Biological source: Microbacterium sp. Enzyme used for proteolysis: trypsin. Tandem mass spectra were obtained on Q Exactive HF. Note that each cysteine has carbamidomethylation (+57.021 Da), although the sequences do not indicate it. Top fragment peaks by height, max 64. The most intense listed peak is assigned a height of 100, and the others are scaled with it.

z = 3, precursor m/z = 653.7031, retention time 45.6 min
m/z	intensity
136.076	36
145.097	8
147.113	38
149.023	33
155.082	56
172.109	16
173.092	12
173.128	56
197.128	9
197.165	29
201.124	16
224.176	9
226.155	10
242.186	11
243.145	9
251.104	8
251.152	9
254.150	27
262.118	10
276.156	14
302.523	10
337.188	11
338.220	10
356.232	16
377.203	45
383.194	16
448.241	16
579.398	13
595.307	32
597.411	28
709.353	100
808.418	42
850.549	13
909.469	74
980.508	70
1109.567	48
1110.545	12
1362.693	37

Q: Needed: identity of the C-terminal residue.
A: Residue: lysine (K).

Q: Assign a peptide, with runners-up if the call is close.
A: KLNKLPGVEATVNFATEK
Match probability: 99%
Also possible: n/a

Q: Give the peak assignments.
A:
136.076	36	?
145.097	8	int AT-CO
147.113	38	y1
149.023	33	?
155.082	56	int PG
172.109	16	?
173.092	12	int AT
173.128	56	int TV-CO
197.128	9	?
197.165	29	?
201.124	16	int TV
224.176	9	b2-H2O
226.155	10	?
242.186	11	b2
243.145	9	int NK
251.104	8	?
251.152	9	?
254.150	27	int PGV
262.118	10	int NF
276.156	14	y2
302.523	10	?
337.188	11	?
338.220	10	b3-H2O
356.232	16	b3
377.203	45	y3
383.194	16	int PGVE
448.241	16	y4
579.398	13	b5-H2O
595.307	32	y5
597.411	28	b5
709.353	100	y6
808.418	42	y7
850.549	13	b8
909.469	74	y8
980.508	70	y9
1109.567	48	?
1110.545	12	?
1362.693	37	y13

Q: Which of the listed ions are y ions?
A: y1, y2, y3, y4, y5, y6, y7, y8, y9 and y13.

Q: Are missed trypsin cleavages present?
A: No cut occurred after K1 and K4, so the count is 2.